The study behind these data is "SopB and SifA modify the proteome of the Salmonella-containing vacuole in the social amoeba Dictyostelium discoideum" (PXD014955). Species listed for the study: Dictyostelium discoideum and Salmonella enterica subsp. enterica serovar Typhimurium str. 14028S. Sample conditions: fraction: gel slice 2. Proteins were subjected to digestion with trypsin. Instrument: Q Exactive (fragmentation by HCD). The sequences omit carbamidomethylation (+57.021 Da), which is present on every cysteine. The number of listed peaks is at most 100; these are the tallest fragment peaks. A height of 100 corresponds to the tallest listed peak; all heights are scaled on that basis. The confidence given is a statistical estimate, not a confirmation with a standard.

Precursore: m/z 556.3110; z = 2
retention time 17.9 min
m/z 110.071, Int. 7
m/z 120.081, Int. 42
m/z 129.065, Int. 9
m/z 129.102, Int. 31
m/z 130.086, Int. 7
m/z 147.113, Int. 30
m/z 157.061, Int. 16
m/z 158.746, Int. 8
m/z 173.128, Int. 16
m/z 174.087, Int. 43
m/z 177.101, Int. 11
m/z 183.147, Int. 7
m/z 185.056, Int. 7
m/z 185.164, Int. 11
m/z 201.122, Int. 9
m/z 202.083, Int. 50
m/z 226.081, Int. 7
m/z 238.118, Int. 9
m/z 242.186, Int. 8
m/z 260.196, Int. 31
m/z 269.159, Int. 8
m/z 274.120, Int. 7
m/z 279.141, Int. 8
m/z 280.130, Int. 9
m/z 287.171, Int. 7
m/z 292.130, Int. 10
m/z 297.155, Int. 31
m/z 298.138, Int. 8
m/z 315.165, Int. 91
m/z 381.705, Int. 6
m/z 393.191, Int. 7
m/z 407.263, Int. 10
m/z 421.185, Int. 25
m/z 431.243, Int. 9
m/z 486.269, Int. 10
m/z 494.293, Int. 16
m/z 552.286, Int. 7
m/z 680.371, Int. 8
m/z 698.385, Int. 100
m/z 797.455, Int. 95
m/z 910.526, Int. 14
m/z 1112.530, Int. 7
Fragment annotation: {"120.081": "immonium F", "129.102": "y(1)-H2O", "130.086": "y(1)-NH3", "147.113": "y(1)", "173.128": "internal-SL-CO", "174.087": "a(2)", "185.056": "b(2)-NH3", "201.122": "internal-SL", "202.083": "b(2)", "242.186": "y(2)-H2O", "260.196": "y(2)", "287.171": "a(3)", "292.130": "internal-GFS", "297.155": "b(3)-H2O", "298.138": "b(3)-NH3", "315.165": "b(3)", "407.263": "y(3)", "494.293": "y(4)", "680.371": "y(6)-H2O", "698.385": "y(6)", "797.455": "y(7)", "910.526": "y(8)"}
Match: NSLVGFSFLK - 99%
Chemical formula: C53H82N12O14 | Theoretical neutral mass: 1110.6073 Da | Precursor mass error: +0.1 ppm | Protein match: DOCK family protein (docB, Q55BQ8) | Precursor neutral mass: 1110.607 Da